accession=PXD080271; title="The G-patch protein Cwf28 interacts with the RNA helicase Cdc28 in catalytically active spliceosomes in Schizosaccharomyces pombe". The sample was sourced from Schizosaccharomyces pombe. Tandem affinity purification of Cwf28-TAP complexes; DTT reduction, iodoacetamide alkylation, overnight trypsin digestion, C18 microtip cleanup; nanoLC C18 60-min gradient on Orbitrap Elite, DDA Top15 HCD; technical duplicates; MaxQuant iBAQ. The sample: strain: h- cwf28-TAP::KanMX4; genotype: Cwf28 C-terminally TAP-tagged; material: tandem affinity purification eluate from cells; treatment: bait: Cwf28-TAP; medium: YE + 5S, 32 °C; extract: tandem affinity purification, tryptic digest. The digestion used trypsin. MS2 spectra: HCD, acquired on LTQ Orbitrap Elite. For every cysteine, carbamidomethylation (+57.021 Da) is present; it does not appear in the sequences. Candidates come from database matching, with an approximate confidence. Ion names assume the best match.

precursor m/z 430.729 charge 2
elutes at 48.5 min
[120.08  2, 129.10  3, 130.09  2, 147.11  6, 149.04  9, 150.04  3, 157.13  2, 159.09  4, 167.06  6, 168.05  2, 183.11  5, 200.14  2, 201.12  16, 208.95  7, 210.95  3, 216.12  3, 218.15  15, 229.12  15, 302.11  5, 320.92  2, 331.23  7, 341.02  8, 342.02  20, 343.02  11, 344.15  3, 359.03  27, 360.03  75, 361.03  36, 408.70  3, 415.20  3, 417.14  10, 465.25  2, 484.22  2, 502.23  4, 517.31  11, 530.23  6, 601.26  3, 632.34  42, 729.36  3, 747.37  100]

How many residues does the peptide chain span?
Number of residues: 7.

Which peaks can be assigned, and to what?
y_1-H2O	129.10
y_1-NH3	130.09
y_1	147.11
immonium W	159.09
y_2-H2O	200.14
a_2	201.12
y_2	218.15
b_2	229.12
internal DW	302.11
y_3	331.23
b_3	344.15
internal DWI	415.20
internal DDW	417.14
a_4	502.23
y_4	517.31
b_4	530.23
y_5	632.34
y_6-H2O	729.36
y_6	747.37

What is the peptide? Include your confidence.
LDDWIAK
Confidence in the match: very high, 99%
Next best: none

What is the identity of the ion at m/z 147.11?
The peak at m/z 147.11 is assigned to y_1, which represents the last residue (K), charge 1+.

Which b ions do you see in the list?
b2, b3 and b4.